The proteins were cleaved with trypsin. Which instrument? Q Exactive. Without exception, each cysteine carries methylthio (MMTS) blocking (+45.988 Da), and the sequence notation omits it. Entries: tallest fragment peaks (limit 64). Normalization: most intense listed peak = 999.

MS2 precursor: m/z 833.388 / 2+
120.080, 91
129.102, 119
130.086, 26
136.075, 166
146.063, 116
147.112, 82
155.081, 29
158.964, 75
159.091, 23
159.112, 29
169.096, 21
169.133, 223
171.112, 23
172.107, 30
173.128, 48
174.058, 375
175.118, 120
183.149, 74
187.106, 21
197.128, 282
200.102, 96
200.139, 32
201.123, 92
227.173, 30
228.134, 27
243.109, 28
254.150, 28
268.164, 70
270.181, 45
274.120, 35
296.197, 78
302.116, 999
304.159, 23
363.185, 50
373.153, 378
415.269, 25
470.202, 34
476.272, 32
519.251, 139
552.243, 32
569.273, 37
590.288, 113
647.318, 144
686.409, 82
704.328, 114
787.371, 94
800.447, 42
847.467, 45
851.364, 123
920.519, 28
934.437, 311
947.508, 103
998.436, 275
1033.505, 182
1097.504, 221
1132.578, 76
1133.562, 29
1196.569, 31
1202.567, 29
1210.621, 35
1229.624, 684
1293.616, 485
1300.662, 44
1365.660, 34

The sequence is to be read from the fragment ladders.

From precursor m/z 833.388 and charge 2+, the neutral mass comes to 1664.761 Da.

y series read C-terminus first; origin at water plus a proton (19.018):
y1 175.118: +156.100 = R
y2 304.159: +129.041 = E
y4 519.251: +215.092 = tentatively N + T, or Q + S, order unknown
y5 590.288: +71.037 = A
y6 704.328: +114.040 = N
y7 851.364: +147.036 = M(+15.99)
y8 998.436: +147.072 = F
y9 1097.504: +99.068 = V
y10 1196.569: +99.065 = V
y11 1293.616: +97.047 = P
End of the y ladder to MH+: 372.15 = tentatively W + W

Start at 1.007 (a proton) and follow the b series from the N-terminus:
b1 174.058: +173.051 = M with the terminal +42.01
b2 302.116: +128.058 = Q
b3 373.153: +71.037 = A
b4 470.202: +97.049 = P
b5 569.273: +99.071 = V

So far the sequence reads (+42.01)-MQAPVVFM(+15.99)NA<215.092>ER, with masses in place of the unread parts.

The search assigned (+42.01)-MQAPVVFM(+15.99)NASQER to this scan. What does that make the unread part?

SQ accounts for the 215.092 gap (calc. 215.091).
Whole peptide: calculated 1664.765 Da, measured 1664.761.

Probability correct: 0.99
Peak labels:
| m/z | ion |
|---|---|
| 120.080 | immonium F |
| 146.063 | a1+ |
| 169.096 | int AP |
| 169.133 | int PV-CO |
| 172.107 | int QA-CO |
| 174.058 | b1+ |
| 175.118 | y1+ |
| 197.128 | int PV |
| 200.102 | int QA |
| 268.164 | int APV |
| 274.120 | a2+ |
| 296.197 | int PVV |
| 302.116 | b2+ |
| 304.159 | y2+ |
| 373.153 | b3+ |
| 470.202 | b4+ |
| 519.251 | y4+ |
| 552.243 | b5-NH3+ |
| 569.273 | b5+ |
| 590.288 | y5+ |
| 647.318 | y11++ |
| 704.328 | y6+ |
| 787.371 | y7-CH4SO+ |
| 851.364 | y7+ |
| 934.437 | y8-CH4SO+ |
| 998.436 | y8+ |
| 1033.505 | y9-CH4SO+ |
| 1097.504 | y9+ |
| 1132.578 | y10-CH4SO+ |
| 1196.569 | y10+ |
| 1229.624 | y11-CH4SO+ |
| 1293.616 | y11+ |
| 1300.662 | y12-CH4SO+ |